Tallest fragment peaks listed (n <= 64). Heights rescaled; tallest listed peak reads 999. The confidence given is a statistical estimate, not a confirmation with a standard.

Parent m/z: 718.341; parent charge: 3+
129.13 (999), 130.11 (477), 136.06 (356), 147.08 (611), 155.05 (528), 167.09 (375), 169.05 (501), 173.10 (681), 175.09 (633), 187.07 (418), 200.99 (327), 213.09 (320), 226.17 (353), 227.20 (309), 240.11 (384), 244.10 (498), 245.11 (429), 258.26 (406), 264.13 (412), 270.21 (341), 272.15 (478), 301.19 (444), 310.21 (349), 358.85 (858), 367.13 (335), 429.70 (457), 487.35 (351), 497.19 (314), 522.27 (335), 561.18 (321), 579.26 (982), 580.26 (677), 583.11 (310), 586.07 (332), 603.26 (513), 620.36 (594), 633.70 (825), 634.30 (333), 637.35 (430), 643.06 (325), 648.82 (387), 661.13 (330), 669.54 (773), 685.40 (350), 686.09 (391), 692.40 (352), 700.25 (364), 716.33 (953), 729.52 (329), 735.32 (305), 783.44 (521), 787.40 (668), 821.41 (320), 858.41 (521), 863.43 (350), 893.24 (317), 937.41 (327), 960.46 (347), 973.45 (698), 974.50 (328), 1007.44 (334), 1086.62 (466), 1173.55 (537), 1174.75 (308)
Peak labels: 175.09 -> y_1, 272.15 -> y_2, 522.27 -> y_4, 579.26 -> y_5, 716.33 -> y_6, 787.40 -> y_7, 858.41 -> y_8, 973.45 -> y_9, 487.35 -> y_9++, 1086.62 -> y_10, 1173.55 -> y_11, 270.21 -> b_2, 783.44 -> b_7-H3PO4, 129.13 -> a_1, 735.32 -> b_6-H2O or y_14-H3PO4++, 686.09 -> precursor-H3PO4+++, 136.06 -> imm. Y, 974.50 -> y_9 isotope
Candidate peptides: {"RISQTS[+79.9663]QVSIDAAHGYSPR": "more likely than not", "RIS[+79.9663]QTSQVSIDAAHGYSPR": "less likely", "RISQT[+79.9663]SQVSIDAAHGYSPR": "less likely"}
Protein match: Ryanodine receptor 2 (Ryr2, E9Q401)
Location: 2805-2823
Protein's organism: Mus musculus
Precursor neutral mass: 2152.001 Da

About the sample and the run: Species sampled: Mus musculus. MS used: Orbitrap Fusion Lumos. Fragments were measured at unit resolution, so match them within 0.5 m/z.